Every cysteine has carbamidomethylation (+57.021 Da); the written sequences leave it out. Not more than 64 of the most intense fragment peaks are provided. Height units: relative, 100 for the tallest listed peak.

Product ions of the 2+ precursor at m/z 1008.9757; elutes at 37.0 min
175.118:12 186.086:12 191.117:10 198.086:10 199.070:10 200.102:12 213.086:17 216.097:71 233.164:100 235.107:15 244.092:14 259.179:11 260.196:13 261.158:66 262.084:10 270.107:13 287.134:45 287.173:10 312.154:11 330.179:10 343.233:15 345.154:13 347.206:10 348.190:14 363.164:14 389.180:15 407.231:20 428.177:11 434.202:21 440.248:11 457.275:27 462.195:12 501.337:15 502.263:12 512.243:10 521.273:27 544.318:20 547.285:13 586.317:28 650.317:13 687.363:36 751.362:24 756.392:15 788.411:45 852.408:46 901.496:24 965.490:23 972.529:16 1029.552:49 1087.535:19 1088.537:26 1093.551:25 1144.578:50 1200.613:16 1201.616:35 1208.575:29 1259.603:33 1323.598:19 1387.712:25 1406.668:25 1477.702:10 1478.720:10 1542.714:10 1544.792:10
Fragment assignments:
y2	260.196
y3	407.231
y4	521.273
y5	650.317
y6	751.362
y7	852.408
y8	965.490
y10	1093.551
y11	1208.575
y12	1323.598
b2	261.158
b3	348.190
b5	547.285
y3-CH4SO	343.233
y4-CH4SO	457.275
y5-CH4SO	586.317
y6-CH4SO	687.363
y7-CH4SO	788.411
y8-CH4SO	901.496
y9-CH4SO	972.529
y10-CH4SO	1029.552
y11-CH4SO	1144.578
y12-CH4SO	1259.603
y13-CH4SO	1406.668
y14-CH4SO	1477.702
b3-H2O	330.179
a2	233.164
internal DGA	244.092
internal SQA	287.134
internal FSQ-H2O	345.154
internal FSQ	363.164
internal FSQA	434.202
internal QAFD	462.195
Candidate peptides:
1. LFSQAFDDGAITTENM[+15.9949]LK 99%
PTMs: oxidation on M16 | Formula: C88H137N21O31S | Theoretical neutral mass: 2015.9510 Da | Precursor error: -7.0 ppm | Intensity explained: 65% | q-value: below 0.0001 | Protein match: Cytochrome-c peroxidase (Fjoh_5007, A5F9V9) | Neutral mass: 2015.937 Da

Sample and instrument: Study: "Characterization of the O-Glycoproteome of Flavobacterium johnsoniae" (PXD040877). In terms of species, the sample is from Flavobacterium johnsoniae UW101. For digestion, trypsin was used. The experiment used Orbitrap Fusion Lumos as its mass spectrometer.